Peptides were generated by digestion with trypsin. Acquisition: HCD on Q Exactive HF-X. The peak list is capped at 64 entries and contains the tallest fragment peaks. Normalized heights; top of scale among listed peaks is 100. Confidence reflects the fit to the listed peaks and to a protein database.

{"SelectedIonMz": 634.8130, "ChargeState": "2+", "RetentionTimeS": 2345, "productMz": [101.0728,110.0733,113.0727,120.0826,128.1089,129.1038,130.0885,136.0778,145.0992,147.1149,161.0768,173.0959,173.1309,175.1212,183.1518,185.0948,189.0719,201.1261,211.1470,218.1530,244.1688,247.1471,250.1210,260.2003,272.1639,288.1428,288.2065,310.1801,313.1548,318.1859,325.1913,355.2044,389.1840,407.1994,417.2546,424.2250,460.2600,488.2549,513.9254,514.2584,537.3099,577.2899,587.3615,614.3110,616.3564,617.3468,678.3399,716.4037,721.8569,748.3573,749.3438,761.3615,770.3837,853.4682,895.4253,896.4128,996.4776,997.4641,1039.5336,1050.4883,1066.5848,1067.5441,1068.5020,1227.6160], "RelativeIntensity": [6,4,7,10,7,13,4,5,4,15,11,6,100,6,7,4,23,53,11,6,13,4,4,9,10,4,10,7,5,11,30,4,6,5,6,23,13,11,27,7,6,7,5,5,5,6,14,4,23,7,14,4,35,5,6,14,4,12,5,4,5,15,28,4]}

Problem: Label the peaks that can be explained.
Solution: 147.1149 y1, 260.2003 y2, 577.2899 y5, 749.3438 y7, 896.4128 y8, 997.4641 y9, 1068.5020 y10, 201.1261 b2, 272.1639 b3, 129.1038 y1-H2O, 130.0885 y1-NH3, 1050.4883 y10-H2O, 355.2044 b4-H2O, 761.3615 b8-H2O, 173.1309 a2, 244.1688 a3, 145.0992 internal AT-CO, 173.0959 internal AT, 120.0826 F immonium

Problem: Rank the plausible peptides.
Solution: TVATFGN[Deamidated]SDDIK
Match confidence: 95%

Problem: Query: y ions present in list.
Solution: y1, y2, y5, y7, y8, y9 and y10.